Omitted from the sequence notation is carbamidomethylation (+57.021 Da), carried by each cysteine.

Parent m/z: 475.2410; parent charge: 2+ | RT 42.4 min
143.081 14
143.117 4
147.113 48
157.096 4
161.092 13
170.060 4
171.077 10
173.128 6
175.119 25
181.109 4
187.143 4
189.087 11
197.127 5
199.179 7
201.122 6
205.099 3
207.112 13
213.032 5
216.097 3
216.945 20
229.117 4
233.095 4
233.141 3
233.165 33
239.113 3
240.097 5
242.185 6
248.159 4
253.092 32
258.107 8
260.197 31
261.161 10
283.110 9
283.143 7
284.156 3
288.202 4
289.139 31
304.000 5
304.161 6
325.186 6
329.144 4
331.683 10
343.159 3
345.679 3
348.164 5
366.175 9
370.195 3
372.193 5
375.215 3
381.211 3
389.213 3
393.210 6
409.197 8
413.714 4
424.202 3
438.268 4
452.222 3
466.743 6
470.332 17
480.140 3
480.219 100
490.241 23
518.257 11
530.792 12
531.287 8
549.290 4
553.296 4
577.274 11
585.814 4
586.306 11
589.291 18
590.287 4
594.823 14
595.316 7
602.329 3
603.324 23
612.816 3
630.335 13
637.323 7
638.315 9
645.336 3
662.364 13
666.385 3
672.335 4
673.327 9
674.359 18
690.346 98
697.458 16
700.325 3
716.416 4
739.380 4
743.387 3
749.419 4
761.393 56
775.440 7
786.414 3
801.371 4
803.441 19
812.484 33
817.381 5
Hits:
1. STSALWER (prob. 99%)
Modifications: none; Chemical formula: C41H64N12O14; Precursor error: +1.0 ppm; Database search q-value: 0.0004; Neutral mass: 948.467 Da; Stretches of unproven order: S1-T2
Fragment assignments:
161.09: a2
171.08: b2-H2O
175.12: y1
189.09: b2
258.11: b3-H2O
304.16: y2
329.14: b4-H2O
372.19: y6-H2O 2+
490.24: y3
603.32: y4
674.36: y5
743.39: y6-H2O
761.39: y6

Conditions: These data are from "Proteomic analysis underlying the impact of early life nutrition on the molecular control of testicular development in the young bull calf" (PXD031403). organism=Bos taurus. Conditions of this sample: material: testes parenchyma. Protein digestion was performed with trypsin. The measurements used Q Exactive as the mass spectrometer and HCD for fragmentation.